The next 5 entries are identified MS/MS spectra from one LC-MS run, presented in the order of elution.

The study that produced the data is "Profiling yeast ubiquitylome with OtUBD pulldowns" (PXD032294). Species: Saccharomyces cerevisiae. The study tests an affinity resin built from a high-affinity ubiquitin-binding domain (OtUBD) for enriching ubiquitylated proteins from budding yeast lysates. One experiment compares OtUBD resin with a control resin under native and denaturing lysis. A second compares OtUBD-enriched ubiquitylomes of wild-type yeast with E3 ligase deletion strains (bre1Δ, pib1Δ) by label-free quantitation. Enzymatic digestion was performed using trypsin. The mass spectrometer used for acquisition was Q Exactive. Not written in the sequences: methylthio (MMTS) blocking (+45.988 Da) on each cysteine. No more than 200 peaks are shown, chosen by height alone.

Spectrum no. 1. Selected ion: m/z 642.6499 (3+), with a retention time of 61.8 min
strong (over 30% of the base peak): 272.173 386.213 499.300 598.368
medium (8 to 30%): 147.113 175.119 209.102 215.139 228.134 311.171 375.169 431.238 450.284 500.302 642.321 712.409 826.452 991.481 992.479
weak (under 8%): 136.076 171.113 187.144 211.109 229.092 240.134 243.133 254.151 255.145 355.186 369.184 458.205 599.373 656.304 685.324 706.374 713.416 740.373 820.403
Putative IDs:
1) LNM(+15.99)PAAAADNNNNVINPR selected as M+1 (confidence 98%)
Fragment ions: 499.300: y(4) | 272.173: y(2) | 386.213: y(3) | 598.368: y(5) | 712.409: y(6) | 228.134: b(2) | 375.169: b(3) | 175.119: y(1) | 500.302: y(4) isotope | 826.452: y(7) | 311.171: b(3)-CH4SO | 240.134: internal PAA | 255.145: y(2)-NH3 | 685.324: b(7) | 713.416: y(6) isotope | 599.373: y(5) isotope | 229.092: internal NN | 211.109: b(2)-NH3 | 369.184: y(3)-NH3

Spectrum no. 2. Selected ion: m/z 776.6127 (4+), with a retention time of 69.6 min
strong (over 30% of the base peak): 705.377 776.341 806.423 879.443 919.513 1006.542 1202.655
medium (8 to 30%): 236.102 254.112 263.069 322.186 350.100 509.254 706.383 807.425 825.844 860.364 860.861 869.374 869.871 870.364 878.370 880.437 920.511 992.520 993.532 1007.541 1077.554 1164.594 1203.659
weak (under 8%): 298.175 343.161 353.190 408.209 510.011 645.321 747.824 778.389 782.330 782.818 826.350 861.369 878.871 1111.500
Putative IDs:
1) HALSEDSISHTGN(+0.98)GSSSSPSSASLTPVTSSSK (confidence 90%)
Fragment ions: 705.377: y(7) | 806.423: y(8) | 1006.542: y(10) | 919.513: y(9) | 706.383: y(7) isotope | 1007.541: y(10) isotope | 869.871: b(18)-H2O++ isotope | 869.374: b(18)-H2O++ | 807.425: y(8) isotope | 509.254: y(5) | 878.370: b(18)++ | 1164.594: y(12) | 825.844: b(17)-H2O++ | 920.511: y(9) isotope | 322.186: b(3) | 747.824: b(15)++ | 408.209: y(4) | 878.871: b(18)++ isotope | 353.190: y(7)++ | 782.330: b(16)-H2O++ | 298.175: internal TPV | 826.350: b(17)-H2O++ isotope | 343.161: internal PSSA | 782.818: b(16)-NH3++

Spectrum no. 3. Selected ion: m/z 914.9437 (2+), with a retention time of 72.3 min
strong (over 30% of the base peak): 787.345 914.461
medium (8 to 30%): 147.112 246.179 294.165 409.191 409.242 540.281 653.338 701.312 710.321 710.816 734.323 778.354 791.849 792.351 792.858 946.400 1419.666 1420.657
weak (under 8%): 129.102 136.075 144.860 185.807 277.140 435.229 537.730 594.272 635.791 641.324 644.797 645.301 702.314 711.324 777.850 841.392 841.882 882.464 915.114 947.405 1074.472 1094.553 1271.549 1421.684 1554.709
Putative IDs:
1) HRDPNNPDQLTMYVK selected as M+1 (confidence 99%)
Fragment ions: 710.321: b(12)++ | 1419.666: b(12) | 409.191: b(3) | 946.400: b(8) | 792.351: b(13)++ isotope | 734.323: b(6) | 701.312: b(12)-H2O++ | 147.112: y(1) | 1420.657: b(12) isotope | 791.849: b(13)++ | 246.179: y(2) | 409.242: y(3) | 710.816: b(12)++ isotope | 294.165: b(2) | 792.858: b(13)++ 2nd isotope | 540.281: y(4) | 129.102: y(1)-H2O | 635.791: b(11)-H2O++ | 947.405: b(8) isotope | 841.392: b(14)++ | 644.797: b(11)++ | 136.075: imm. Y | 537.730: b(9)++ | 1094.553: y(9) | 1271.549: b(11)-NH3 | 882.464: y(7) | 711.324: b(12)++ 2nd isotope | 645.301: b(11)++ isotope | 1074.472: b(9) | 594.272: b(10)++ | 277.140: b(2)-NH3 | 641.324: y(5)

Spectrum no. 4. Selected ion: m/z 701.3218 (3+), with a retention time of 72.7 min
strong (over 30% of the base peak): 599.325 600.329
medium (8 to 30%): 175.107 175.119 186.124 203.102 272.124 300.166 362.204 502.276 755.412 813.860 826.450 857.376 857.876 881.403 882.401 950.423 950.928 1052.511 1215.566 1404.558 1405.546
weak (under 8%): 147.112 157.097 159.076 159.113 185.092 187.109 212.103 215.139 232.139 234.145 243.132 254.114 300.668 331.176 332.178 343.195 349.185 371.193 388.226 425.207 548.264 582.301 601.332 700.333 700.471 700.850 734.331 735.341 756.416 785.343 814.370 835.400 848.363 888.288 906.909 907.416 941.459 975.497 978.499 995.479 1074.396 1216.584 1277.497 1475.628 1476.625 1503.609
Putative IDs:
1) TTSVSGPSGYSDDAGVPNVNR with a sodium ion in place of a proton (+21.982 Da); the site is not settled (confidence 90%)
Fragment ions: 599.325: y(5) | 600.329: y(5) isotope | 857.376: y(17)++ | 1404.558: b(15) | 755.412: y(7) | 950.423: y(19)++ | 950.928: y(19)++ isotope | 300.166: y(5)++ | 272.124: b(3)-H2O | 857.876: y(17)++ isotope | 203.102: b(2) | 502.276: y(4) | 175.107: a(2) | 175.119: y(1) | 826.450: y(8) | 813.860: y(16)++ | 1475.628: a(16) | 582.301: y(5)-NH3 | 601.332: y(5) 2nd isotope | 157.097: internal GV | 371.193: b(4)-H2O | 1503.609: b(16) | 185.092: b(2)-H2O | 756.416: y(7) isotope | 848.363: y(17)-H2O++ | 941.459: y(9) | 906.909: y(18)++ | 212.103: internal PN | 907.416: y(18)++ isotope | 1476.625: a(16) isotope | 388.226: y(3) | 300.668: y(5)++ isotope | 159.113: internal SV-CO | 785.343: y(15)++ | 187.109: internal SV | 243.132: y(4)-NH3++

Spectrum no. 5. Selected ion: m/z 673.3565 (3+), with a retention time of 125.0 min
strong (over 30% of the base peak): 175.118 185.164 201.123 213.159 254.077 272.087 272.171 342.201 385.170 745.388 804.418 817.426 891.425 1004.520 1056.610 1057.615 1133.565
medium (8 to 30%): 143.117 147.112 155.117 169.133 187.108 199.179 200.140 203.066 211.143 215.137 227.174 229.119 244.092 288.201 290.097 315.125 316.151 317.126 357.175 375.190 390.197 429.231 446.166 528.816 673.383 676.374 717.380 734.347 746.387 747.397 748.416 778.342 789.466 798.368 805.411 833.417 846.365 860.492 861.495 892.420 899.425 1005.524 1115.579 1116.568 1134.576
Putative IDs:
1) DSSIIMANEPVAIKFEPR selected as M+1 (confidence 90%)
Fragment ions: 1056.610: y(9) | 272.171: y(2) | 272.087: b(3)-H2O | 1057.615: y(9) isotope | 175.118: y(1) | 385.170: b(4)-H2O | 676.374: y(5) | 860.492: y(7) | 203.066: b(2) | 789.466: y(6) | 290.097: b(3) | 528.816: y(9)++ | 861.495: y(7) isotope | 317.126: internal MAN | 446.166: internal MANE